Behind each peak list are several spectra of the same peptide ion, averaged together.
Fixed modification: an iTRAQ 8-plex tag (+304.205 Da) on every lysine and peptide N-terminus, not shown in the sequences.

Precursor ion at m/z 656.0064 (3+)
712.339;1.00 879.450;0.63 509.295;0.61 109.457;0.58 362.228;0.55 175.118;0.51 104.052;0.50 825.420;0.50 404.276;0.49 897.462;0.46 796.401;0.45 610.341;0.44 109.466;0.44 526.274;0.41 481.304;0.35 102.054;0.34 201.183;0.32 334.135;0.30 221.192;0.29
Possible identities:
1) GFTEGTMLIGEFFGR	99%
PTMs: only the fixed ones
Formula: C83[13C]7H136N21[15N]O25S
Share of listed intensity explained: 77%
Cleavages seen: 9 of 14
Species: Arabidopsis thaliana
Order not shown by the fragments: E4-G5, M7-L8, G10-E11, F12-G14
Explained peaks: imm. E (102.054), imm. M (104.052), y1 (175.118), int GEF (334.135), b1 (362.228), a2 (481.304), b2 (509.295), y4 (526.274), b3 (610.341), y6 (712.339), b5 (796.401), y7 (825.420), b6-H2O (879.450), b6 (897.462)

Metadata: The specimen is from Arabidopsis thaliana. MS/MS fragmentation: HCD.